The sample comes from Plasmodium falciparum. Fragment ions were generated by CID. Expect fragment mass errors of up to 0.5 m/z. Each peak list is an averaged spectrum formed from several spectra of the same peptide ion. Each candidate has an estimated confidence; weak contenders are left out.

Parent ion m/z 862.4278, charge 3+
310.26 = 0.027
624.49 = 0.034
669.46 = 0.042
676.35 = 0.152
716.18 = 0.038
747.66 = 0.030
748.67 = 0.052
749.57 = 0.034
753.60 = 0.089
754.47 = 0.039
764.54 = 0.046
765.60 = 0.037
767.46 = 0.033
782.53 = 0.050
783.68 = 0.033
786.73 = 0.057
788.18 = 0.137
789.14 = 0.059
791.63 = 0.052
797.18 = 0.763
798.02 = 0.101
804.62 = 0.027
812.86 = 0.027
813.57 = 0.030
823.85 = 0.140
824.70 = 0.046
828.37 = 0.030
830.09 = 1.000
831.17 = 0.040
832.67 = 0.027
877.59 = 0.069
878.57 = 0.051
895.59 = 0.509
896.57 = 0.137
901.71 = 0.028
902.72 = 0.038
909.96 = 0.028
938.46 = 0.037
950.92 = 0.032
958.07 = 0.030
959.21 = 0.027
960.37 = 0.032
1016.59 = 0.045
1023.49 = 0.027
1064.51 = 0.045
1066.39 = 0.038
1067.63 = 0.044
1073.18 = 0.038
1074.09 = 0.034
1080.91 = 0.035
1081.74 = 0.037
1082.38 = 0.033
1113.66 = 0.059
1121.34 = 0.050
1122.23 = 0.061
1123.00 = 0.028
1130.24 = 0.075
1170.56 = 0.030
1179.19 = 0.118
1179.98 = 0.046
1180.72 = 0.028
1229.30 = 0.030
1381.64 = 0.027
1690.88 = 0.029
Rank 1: KTNPLDLLPPSNFS(+79.97)LDEWKYK (0.65); alternatively KTNPLDLLPPS(+79.97)NFSLDEWKYK (0.35)
The doubt is over which residue is modified.
Peak identities (top candidate):
310.26 → y2
624.49 → y4
753.60 → y5
1690.88 → y13
902.72 → y14^2
1016.59 → y16^2
1229.30 → y20^2
669.46 → b6
782.53 → b7
895.59 → b8
909.96 → y15-H3PO4^2
764.54 → b7-H2O
877.59 → b8-H2O
797.18 → y13-H3PO4^2 or y12^2
830.09 → p-H3PO4^3
754.47 → y5 iso1
783.68 → b7 iso1
896.57 → b8 iso1